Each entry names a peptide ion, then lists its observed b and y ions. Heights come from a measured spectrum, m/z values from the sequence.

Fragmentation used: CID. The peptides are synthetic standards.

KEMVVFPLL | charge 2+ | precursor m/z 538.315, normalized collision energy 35
245.19 [2] y2 | 258.14 [1] b2 | 294.16 [1] b5 2+
342.24 [52] y3 | 367.70 [1] b6 2+ | 389.19 [2] b3
416.23 [29] b7 2+ | 472.77 [21] b8 2+ | 488.25 [12] b4
489.31 [100] y4 | 587.32 [98] b5 | 588.38 [30] y5
687.44 [2] y6 | 734.39 [65] b6 | 818.48 [1] y7
831.44 [2] b7 | 944.53 [24] b8 | 947.53 [1] y8

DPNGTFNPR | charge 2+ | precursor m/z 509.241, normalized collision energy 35
175.12 [5] y1 | 213.09 [20] b2 | 267.15 [2] y4 2+
272.17 [66] y2 | 317.67 [2] y5 2+ | 327.13 [10] b3
346.18 [2] y6 2+ | 384.15 [23] b4 | 386.21 [57] y3
403.20 [26] y7 2+ | 451.73 [75] y8 2+ | 485.20 [38] b5
533.28 [100] y4 | 632.27 [15] b6 | 634.33 [51] y5
691.35 [99] y6 | 746.31 [30] b7 | 805.40 [43] y7
843.36 [2] b8 | 902.45 [1] y8

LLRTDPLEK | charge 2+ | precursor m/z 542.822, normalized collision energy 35
227.18 [1] b2 | 276.16 [4] y2 | 300.18 [1] b5 2+
301.16 [1] y5 2+ | 348.71 [1] b6 2+ | 383.28 [1] b3
389.24 [1] y3 | 405.25 [1] b7 2+ | 429.74 [1] y7 2+
469.77 [2] b8 2+ | 486.28 [86] y8 2+ | 486.29 [86] y4
599.35 [100] b5 | 696.40 [1] b6 | 702.37 [1] y6
809.49 [8] b7 | 858.47 [1] y7 | 938.53 [11] b8
971.55 [1] y8

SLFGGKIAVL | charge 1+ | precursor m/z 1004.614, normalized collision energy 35
302.21 [1] y3 | 348.19 [1] b3 | 405.21 [1] b4
415.29 [1] y4 | 462.23 [3] b5 | 543.39 [1] y5
590.33 [11] b6 | 600.41 [1] y6 | 657.43 [3] y7
703.41 [35] b7 | 774.45 [28] b8 | 804.50 [4] y8
873.52 [100] b9 | 917.58 [1] y9

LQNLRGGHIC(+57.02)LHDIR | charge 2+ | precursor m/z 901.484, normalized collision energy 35
288.20 [34] y2 | 356.19 [1] b3 | 370.21 [1] b7 2+
403.23 [2] y3 | 438.74 [1] b8 2+ | 469.28 [1] b4
495.29 [1] b9 2+ | 540.29 [2] y4 | 575.30 [2] b10 2+
589.30 [1] y10 2+ | 625.38 [5] b5 | 631.84 [1] b11 2+
653.37 [2] y5 | 667.35 [1] y11 2+ | 682.40 [1] b6
700.37 [4] b12 2+ | 723.89 [2] y12 2+ | 739.42 [1] b7
757.89 [15] b13 2+ | 780.91 [2] y13 2+ | 813.40 [4] y6
814.43 [5] b14 2+ | 844.94 [1] y14 2+ | 876.48 [3] b8
926.49 [2] y7 | 989.56 [3] b9 | 1063.55 [1] y8
1120.57 [2] y9 | 1149.59 [1] b10 | 1177.59 [12] y10
1262.68 [4] b11 | 1333.69 [1] y11 | 1399.74 [4] b12
1514.76 [100] b13 | 1627.85 [5] b14

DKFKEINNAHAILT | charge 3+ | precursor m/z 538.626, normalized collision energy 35
233.15 [7] y2 | 244.13 [1] b2 | 260.15 [1] b4 2+
313.19 [1] y6 2+ | 324.67 [1] b5 2+ | 346.23 [1] y3
370.21 [1] y7 2+ | 381.21 [1] b6 2+ | 391.20 [1] b3
417.27 [1] y4 | 427.23 [1] y8 2+ | 438.23 [1] b7 2+
519.29 [2] b4 | 548.29 [1] y10 2+ | 554.33 [1] y5
599.30 [3] b10 2+ | 612.34 [2] y11 2+ | 625.37 [1] y6
634.82 [15] b11 2+ | 648.34 [1] b5 | 685.88 [6] y12 2+
691.36 [100] b12 2+ | 739.41 [6] y7 | 747.91 [38] b13 2+
761.42 [1] b6 | 853.45 [1] y8 | 875.46 [1] b7
966.54 [1] y9 | 989.51 [1] b8 | 1060.54 [1] b9
1095.58 [1] y10 | 1197.60 [1] b10 | 1268.64 [1] b11

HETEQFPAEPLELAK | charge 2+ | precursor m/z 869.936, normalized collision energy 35
267.11 [7] b2 | 331.23 [3] y3 | 368.16 [2] b3
400.23 [1] y7 2+ | 435.19 [1] b7 2+ | 460.28 [2] y4
484.28 [1] y9 2+ | 497.20 [5] b4 | 535.23 [1] b9 2+
557.81 [1] y10 2+ | 573.36 [1] y5 | 583.76 [1] b10 2+
621.84 [1] y11 2+ | 625.26 [15] b5 | 640.30 [1] b11 2+
670.41 [37] y6 | 686.36 [1] y12 2+ | 704.82 [4] b12 2+
736.89 [1] y13 2+ | 761.36 [3] b13 2+ | 772.33 [63] b6
796.88 [2] b14 2+ | 799.46 [5] y7 | 801.41 [2] y14 2+
940.42 [6] b8 | 967.55 [100] y9 | 1069.46 [36] b9
1114.61 [35] y10 | 1166.51 [1] b10 | 1242.67 [8] y11
1279.60 [3] b11 | 1371.72 [8] y12 | 1408.64 [9] b12
1472.76 [43] y13 | 1521.72 [7] b13 | 1592.76 [7] b14
1601.81 [4] y14

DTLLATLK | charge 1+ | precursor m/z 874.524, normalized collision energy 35
260.20 [5] y2 | 330.17 [35] b3 | 361.24 [64] y3
432.28 [60] y4 | 443.25 [44] b4 | 514.29 [43] b5
545.37 [46] y5 | 615.33 [67] b6 | 658.45 [24] y6
728.42 [23] b7 | 759.50 [100] y7